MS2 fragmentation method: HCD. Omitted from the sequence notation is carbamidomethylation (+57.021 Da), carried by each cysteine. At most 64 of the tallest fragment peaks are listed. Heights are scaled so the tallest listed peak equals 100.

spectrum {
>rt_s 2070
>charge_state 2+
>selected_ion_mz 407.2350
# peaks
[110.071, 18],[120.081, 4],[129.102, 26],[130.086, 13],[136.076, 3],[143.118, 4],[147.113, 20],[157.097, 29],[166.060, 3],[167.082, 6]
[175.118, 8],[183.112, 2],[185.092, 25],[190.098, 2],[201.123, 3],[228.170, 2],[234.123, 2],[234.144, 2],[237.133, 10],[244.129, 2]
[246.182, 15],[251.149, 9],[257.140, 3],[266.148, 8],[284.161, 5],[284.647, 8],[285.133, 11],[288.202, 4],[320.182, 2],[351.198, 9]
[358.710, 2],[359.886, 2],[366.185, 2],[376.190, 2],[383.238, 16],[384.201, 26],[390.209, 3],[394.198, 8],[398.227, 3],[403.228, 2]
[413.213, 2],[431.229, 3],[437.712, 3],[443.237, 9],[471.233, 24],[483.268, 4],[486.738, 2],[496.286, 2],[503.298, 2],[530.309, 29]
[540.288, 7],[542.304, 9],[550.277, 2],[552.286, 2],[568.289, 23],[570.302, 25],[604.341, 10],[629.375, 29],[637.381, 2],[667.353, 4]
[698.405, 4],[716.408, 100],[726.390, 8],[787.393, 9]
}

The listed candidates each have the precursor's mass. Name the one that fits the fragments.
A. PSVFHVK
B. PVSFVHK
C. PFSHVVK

PSVFHVK, candidate A. Series b and y, matched ions: 13 for A, 8 for B and 7 for C.

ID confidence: 99%
Explained peaks:
* 110.071 = imm(H)
* 120.081 = imm(F)
* 129.102 = y1-H2O
* 130.086 = y1-NH3
* 147.113 = y1
* 157.097 = a2
* 167.082 = b2-H2O
* 185.092 = b2
* 228.170 = y2-H2O
* 237.133 = internal HV
* 246.182 = y2
* 257.140 = y4-NH3 2+
* 266.148 = b3-H2O
* 284.161 = b3
* 284.647 = b5 2+
* 285.133 = internal FH
* 358.710 = y6 2+
* 383.238 = y3
* 384.201 = internal VFH
* 398.227 = precursor-H2O 2+
* 413.213 = b4-H2O
* 431.229 = b4
* 471.233 = internal SVFH
* 483.268 = internal VFHV
* 530.309 = y4
* 540.288 = a5
* 550.277 = b5-H2O
* 568.289 = b5
* 629.375 = y5
* 667.353 = b6
* 698.405 = y6-H2O
* 716.408 = y6